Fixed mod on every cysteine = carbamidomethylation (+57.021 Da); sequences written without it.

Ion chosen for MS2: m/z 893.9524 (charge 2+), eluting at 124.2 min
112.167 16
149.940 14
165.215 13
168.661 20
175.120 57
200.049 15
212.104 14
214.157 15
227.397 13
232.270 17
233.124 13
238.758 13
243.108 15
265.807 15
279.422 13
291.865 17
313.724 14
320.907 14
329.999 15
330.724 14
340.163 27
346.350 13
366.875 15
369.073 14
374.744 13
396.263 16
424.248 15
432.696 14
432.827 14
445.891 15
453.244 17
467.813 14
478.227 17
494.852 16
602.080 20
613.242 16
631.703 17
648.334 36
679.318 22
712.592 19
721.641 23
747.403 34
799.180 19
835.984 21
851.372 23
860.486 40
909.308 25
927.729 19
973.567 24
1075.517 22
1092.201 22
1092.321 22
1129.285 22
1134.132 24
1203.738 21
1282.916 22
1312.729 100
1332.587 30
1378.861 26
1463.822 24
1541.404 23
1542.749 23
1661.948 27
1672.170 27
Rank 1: GDNTSPNQLLVAVTSDR (0.90)
Calculated mass: 1785.8857 Da
Explained intensity: 26%
Backbone bonds with an ion: 7 of 16
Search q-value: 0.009
Identified fragments:
| m/z | ion |
|---|---|
| 175.120 | y1 |
| 340.163 | PNQ internal |
| 453.244 | PNQL internal |
| 478.227 | y4 |
| 648.334 | y6 |
| 747.403 | y7 |
| 860.486 | y8 |
| 973.567 | y9 |
| 1312.729 | y12 |

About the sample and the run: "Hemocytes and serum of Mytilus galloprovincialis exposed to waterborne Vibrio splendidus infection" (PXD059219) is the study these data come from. Taxon: Mytilus galloprovincialis. Sample conditions: run type: fraction series; material: hemocytes; tmt mix: 5 control and 5 Vibrio splendidus infected pools; fraction: high pH fraction 2. Enzyme used for proteolysis: trypsin. The measurements were made on LTQ Orbitrap Elite.